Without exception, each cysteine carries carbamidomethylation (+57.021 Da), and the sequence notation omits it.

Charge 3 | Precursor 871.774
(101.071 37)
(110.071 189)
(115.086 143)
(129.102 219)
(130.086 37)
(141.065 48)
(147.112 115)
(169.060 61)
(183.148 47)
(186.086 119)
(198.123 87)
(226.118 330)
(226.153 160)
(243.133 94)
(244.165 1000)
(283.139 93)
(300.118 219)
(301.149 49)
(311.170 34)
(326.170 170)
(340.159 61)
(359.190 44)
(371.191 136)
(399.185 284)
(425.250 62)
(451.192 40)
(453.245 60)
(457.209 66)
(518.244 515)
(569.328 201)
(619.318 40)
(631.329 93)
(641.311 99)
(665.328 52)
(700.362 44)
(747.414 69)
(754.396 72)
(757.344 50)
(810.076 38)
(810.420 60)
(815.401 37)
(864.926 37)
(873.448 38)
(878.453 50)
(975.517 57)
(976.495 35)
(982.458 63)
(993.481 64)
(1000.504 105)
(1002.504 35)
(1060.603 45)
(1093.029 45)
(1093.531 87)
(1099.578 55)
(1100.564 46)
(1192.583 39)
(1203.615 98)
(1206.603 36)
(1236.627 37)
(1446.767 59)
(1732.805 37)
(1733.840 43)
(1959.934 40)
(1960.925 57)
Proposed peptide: ANPQGGISNQEAPIHVSNVMPLDPK
Certainty: probable
Elemental formula: C112H181N33O37S
Theoretical neutral mass: 2612.3017 Da
Share of listed intensity explained: 48%
Cleavages seen: 11 of 24
Protein: Large ribosomal subunit protein uL24 (rplX, P0CI78)
Termini: one end was not made by the enzyme
Matched peaks: y2 244.165; y1-H2O 129.102; y5 569.328; immonium H 110.071; int(PLD) 326.170; y2-H2O 226.153; b2 186.086; y1 147.112; y9 1000.504; b3 283.139; y21-NH3 2+ 1093.531; int(MPLD) 457.209; int(NPQ) 340.159; b2-NH3 169.060; int(PQGGI) 453.245; y13 1446.767; y10 1099.578; int(VSN) 301.149; y6 700.362; y3 359.190; b5-NH3 451.192; y23 3+ 810.076; immonium Q 101.071; y11 1236.627; y1-NH3 130.086

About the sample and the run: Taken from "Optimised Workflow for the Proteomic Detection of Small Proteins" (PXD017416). The biological material was derived from Bacillus subtilis subsp. subtilis str. 168. Conditions of this sample: strain: 168 trp+; material: cells (intracellular proteins); extract: Lys-C digest; method: Q Exactive, HCD. Precursors were fragmented using HCD.